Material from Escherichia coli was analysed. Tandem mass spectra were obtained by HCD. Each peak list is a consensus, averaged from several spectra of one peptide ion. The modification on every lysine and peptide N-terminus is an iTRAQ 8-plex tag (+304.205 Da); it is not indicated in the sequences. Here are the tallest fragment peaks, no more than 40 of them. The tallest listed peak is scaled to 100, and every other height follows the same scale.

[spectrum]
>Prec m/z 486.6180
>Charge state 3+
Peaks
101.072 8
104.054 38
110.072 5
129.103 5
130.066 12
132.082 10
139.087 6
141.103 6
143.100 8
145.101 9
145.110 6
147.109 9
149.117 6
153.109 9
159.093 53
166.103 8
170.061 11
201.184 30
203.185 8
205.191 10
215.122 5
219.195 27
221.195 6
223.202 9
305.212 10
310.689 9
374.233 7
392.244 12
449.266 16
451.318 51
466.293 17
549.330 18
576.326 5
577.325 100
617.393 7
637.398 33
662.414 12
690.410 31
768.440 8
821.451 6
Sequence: SGQIMWK
Confidence: near certain, 99%
Alternatives: none
Modifications: only the fixed ones; Matched intensity: 63%; Bonds covered: 6 of 6; Species: Escherichia coli
Peak annotations:
imm(Q)	101.072
imm(M)	104.054
imm(W)	159.093
tag ion	305.212
y2-NH3++	310.689
b1	392.244
b2	449.266
y1	451.318
a3	549.330
b3	577.325
y2	637.398
a4	662.414
b4	690.410
y3	768.440
b5	821.451